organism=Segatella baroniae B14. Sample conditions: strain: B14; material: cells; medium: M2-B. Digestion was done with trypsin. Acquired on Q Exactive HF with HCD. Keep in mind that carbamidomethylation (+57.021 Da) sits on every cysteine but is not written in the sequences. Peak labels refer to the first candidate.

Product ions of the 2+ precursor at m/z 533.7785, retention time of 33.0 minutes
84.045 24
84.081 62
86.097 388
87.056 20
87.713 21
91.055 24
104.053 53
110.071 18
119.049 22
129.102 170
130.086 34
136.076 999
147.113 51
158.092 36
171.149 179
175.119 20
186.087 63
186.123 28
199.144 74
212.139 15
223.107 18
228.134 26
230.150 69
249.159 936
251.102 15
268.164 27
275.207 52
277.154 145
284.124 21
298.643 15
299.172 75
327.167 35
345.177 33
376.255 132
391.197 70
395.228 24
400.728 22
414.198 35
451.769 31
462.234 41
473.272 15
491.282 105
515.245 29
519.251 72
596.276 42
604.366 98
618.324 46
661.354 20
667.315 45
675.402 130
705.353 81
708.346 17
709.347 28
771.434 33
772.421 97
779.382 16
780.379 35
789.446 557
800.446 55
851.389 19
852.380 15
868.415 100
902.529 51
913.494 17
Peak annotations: 147.113 -> y1 +K, 462.234 -> y4 +NNS, 519.251 -> y5 +G, 618.324 -> y6 +V, 705.353 -> y7 +S, 868.415 -> y8 +Y, 199.144 -> b2 +VV, 129.102 -> y1-H2O, 130.086 -> y1-NH3, 851.389 -> y8-NH3, 171.149 -> a2, 84.081 -> imm(K-NH3), 87.056 -> imm(N), 136.076 -> imm(Y)
Call: VVYSVGNNSK 99%
Molecular formula: C46H75N13O16
Error: -2.8 ppm
Intensity explained: 33%
Protein match: Alpha-2-macroglobulin family N-region (PBR_0909, D8DVA9)
Location: 627-636
Precursor neutral mass: 1065.542 Da
Residues whose order the peaks leave open: N7-S9
Another precursor seems to contribute: YINAIDTKK, charge 2, m/z 533.30; its peaks: 275.207 -> y2, 277.154 -> b2, 376.255 -> y3, 391.197 -> b3, 491.282 -> y4, 604.366 -> y5, 675.402 -> y6, 789.446 -> y7, 902.529 -> y8